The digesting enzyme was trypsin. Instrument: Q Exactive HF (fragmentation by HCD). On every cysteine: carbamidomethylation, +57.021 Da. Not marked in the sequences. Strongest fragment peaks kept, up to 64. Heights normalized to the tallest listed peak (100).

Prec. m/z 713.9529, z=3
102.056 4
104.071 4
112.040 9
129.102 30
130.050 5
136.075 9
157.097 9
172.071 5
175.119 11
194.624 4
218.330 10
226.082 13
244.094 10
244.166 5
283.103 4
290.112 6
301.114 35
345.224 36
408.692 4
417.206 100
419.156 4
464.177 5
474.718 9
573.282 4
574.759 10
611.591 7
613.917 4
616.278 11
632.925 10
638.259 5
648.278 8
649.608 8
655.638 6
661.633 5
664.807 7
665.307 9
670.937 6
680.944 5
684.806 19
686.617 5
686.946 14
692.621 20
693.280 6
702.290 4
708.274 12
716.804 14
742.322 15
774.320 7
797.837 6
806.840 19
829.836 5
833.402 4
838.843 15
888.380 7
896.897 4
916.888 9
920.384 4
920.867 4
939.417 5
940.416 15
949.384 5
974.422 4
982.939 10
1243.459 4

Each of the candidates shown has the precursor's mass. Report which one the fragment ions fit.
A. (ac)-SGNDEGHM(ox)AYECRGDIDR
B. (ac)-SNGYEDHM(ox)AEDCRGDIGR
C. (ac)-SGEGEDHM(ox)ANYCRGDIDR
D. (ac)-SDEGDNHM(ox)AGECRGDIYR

The peptide is (ac)-SNGYEDHM(ox)AEDCRGDIGR (B).

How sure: 99%
Explained peaks: 175.12 (y1), 345.22 (y3), 833.40 (y7), 417.21 (y7²⁺), 474.72 (y8²⁺), 574.76 (y10²⁺), 648.28 (y11²⁺), 716.80 (y12²⁺), 774.32 (y13²⁺), 838.84 (y14²⁺), 613.92 (y15³⁺), 632.93 (y16³⁺), 670.94 (y17³⁺), 130.05 (b1), 244.09 (b2), 301.11 (b3), 464.18 (b4), 408.69 (y7-NH3²⁺), 616.28 (y11-CH4SO²⁺), 684.81 (y12-CH4SO²⁺), 742.32 (y13-CH4SO²⁺), 806.84 (y14-CH4SO²⁺), 829.84 (y14-H2O²⁺), 226.08 (b2-H2O), 283.10 (b3-H2O), 102.06 (a1), 692.62 (parent-CH4SO³⁺), 708.27 (parent-NH3³⁺), 172.07 (NG internal), 136.08 (immonium Y)